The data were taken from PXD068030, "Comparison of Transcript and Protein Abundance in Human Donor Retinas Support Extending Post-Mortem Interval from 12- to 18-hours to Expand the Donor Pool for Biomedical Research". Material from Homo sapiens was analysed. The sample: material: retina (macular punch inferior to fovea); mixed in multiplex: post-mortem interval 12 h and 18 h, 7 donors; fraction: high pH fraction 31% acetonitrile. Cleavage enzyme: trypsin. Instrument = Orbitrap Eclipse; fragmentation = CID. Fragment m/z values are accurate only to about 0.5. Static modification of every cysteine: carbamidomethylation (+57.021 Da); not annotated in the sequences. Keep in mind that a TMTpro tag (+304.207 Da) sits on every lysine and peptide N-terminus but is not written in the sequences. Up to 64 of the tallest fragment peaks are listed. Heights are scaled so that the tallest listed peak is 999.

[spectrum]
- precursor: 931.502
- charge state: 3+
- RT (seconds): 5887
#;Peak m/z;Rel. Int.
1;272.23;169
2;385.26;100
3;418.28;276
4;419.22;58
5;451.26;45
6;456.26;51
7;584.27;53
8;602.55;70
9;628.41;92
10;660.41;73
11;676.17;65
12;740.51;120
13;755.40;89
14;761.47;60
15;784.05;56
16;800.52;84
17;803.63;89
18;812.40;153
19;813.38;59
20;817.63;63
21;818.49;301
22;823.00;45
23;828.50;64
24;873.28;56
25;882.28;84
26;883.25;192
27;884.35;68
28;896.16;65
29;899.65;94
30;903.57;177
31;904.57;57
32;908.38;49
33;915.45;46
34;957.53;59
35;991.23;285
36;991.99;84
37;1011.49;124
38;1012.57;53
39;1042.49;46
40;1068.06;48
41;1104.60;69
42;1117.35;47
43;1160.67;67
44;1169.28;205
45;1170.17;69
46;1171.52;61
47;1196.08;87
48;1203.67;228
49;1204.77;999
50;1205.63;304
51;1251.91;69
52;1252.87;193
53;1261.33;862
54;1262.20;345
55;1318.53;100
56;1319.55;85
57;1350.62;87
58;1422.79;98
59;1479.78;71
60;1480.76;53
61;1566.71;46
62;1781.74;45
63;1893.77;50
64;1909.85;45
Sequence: IPISIEFVFESGSAQAGGNQALPR [99%]
Molecular formula: C119[13C]7H199N31[15N]2O38; Theoretical neutral mass: 2791.4829 Da; Explained intensity: 58%; Backbone bonds with an ion: 17 of 23; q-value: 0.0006; From protein: Mannosyl-oligosaccharide glucosidase (MOGS, Q13724); Protein positions: 328-351; Species: Homo sapiens
Peaks accounted for:
* 272.23 = y2
* 385.26 = y3
* 418.28 = b1
* 419.22 = b1+i
* 456.26 = y4
* 584.27 = y5
* 628.41 = b3
* 740.51 = b10²⁺
* 755.40 = y7
* 800.52 = a5
* 803.63 = b12-H2O²⁺
* 812.40 = y8
* 813.38 = y8+i
* 828.50 = b5
* 957.53 = b6
* 991.23 = b16²⁺
* 1011.49 = y10
* 1012.57 = y10+i
* 1104.60 = b7
* 1169.28 = b20²⁺
* 1196.08 = b21-H2O²⁺ or b21-NH3²⁺
* 1203.67 = b8
* 1204.77 = b21²⁺
* 1261.33 = b22²⁺
* 1350.62 = b9
* 1479.78 = b10
* 1480.76 = b10+i
* 1566.71 = b11
* 1909.85 = b15